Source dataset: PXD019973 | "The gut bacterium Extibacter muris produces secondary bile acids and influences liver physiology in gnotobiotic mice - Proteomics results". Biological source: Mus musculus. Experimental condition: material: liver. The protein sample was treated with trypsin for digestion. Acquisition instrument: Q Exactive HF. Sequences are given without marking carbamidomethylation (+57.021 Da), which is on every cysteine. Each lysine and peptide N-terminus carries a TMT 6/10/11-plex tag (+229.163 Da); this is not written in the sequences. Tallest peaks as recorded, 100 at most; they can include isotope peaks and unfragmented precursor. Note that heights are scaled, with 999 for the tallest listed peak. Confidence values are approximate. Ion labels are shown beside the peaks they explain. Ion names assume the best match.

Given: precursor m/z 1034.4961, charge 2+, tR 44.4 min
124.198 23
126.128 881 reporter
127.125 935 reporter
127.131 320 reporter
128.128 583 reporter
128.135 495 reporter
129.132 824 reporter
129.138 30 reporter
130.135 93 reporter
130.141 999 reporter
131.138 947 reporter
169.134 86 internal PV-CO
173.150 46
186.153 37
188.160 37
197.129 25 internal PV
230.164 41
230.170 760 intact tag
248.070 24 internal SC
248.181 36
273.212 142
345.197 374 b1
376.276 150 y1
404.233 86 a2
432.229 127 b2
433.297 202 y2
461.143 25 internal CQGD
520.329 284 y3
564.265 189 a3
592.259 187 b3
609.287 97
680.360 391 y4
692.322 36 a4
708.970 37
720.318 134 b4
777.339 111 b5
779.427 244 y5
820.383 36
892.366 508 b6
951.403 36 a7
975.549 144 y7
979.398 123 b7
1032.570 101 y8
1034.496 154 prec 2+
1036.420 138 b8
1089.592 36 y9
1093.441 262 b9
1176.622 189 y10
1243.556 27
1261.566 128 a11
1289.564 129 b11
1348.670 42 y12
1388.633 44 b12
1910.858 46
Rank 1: DSCQGDSGGPVVCSGK [0.99]
Molecular formula: C77[13C]8H140N22[15N]2O31S2; Calculated monoisotopic mass: 2066.9767 Da; Precursor mass error: +0.5 ppm; Matched intensity: 95%; Backbone bonds with an ion: 14 of 15; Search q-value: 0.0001; Species: Bos taurus; Observed mass: 2066.978 Da; Order not shown by the fragments: P10-V11